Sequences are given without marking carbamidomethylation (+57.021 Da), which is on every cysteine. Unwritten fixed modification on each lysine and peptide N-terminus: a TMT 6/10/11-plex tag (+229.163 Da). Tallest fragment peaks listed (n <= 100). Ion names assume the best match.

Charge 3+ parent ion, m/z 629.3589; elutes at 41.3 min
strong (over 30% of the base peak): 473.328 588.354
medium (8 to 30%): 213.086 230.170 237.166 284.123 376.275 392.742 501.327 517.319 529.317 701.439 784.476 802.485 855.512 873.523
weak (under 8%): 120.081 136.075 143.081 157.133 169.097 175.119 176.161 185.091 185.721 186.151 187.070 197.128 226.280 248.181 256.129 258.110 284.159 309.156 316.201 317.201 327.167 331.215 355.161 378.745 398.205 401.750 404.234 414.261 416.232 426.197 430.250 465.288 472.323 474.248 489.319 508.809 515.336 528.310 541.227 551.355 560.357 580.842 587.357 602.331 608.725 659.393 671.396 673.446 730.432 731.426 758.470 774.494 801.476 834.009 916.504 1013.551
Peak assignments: 376.275 is y1+, 473.328 is y2+, 237.166 is y2++, 659.393 is y4+, 730.432 is y5+, 1013.551 is y8+, 317.201 is b1+, 404.234 is b2+, 517.319 is b3+, 588.354 is b4+, 701.439 is b5+, 802.485 is b6+, 873.523 is b7+, 784.476 is b6-H2O+, 855.512 is b7-H2O+, 489.319 is a3+, 560.357 is a4+, 673.446 is a5+, 774.494 is a6+, 143.081 is internal AA, 169.097 is internal AP, 185.091 is internal PD-CO, 187.070 is internal DA, 213.086 is internal PD, 258.110 is internal DAA, 284.123 is internal APD, 355.161 is internal APDA, 426.197 is internal PDAAA, 541.227 is internal PDAAAD, 230.170 is cleaved tag
Potential peptides:
#1 SSIALTAPDAAADPK, probability 99%
Modified residues: only the fixed ones | Calculated mass: 1885.0562 Da | Matched intensity: 74% | Backbone bonds with an ion: 11 of 14 | Protein match: AT-rich interactive domain-containing protein 1B (ARID1B, Q8NFD5) | Residues: 1831-1845

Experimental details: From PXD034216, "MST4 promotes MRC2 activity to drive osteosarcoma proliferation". Taxonomy: Homo sapiens. Sample conditions: strain: SaOS-2; material: osteosarcoma cells; tmt mix: MST4 overexpression and empty vector control, three replicates each. Proteins were subjected to digestion with trypsin. These are HCD spectra acquired on Orbitrap Fusion.